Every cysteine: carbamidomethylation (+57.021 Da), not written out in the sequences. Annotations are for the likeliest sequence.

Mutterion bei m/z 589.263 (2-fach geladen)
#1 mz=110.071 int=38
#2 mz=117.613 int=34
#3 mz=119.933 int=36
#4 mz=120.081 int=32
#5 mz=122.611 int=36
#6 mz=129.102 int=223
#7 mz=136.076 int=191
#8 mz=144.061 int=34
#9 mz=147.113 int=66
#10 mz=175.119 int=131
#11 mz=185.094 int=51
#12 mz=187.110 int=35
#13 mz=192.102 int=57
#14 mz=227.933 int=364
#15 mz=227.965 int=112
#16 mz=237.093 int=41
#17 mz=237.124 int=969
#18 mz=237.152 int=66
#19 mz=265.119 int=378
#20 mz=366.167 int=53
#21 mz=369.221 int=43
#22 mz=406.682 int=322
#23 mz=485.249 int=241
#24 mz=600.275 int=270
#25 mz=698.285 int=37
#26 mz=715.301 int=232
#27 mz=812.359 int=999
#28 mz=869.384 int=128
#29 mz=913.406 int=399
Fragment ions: 120.081 -> Imm-F, 136.076 -> Imm-Y, 175.119 -> y1, 237.124 -> a2, 265.119 -> b2, 366.167 -> b3, 406.682 -> y6^2, 485.249 -> y3, 600.275 -> y4, 698.285 -> y5-17, 715.301 -> y5, 812.359 -> y6, 913.406 -> y7
Peptide candidates: {"TYTPDDYFR": "99%"}
PTMs: none
Chemical formula: C54H72N12O18
Calculated monoisotopic mass: 1176.5088 Da
Intensity explained: 76%
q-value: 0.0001
Order not shown by the fragments: T1-Y2, Y7-F8

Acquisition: Organisms in this study: Mus musculus and Heterocephalus glaber. Conditions of this sample: extract: in-gel tryptic digest. The protease used was trypsin. Instrument and fragmentation method: Orbitrap Exploris 480, HCD.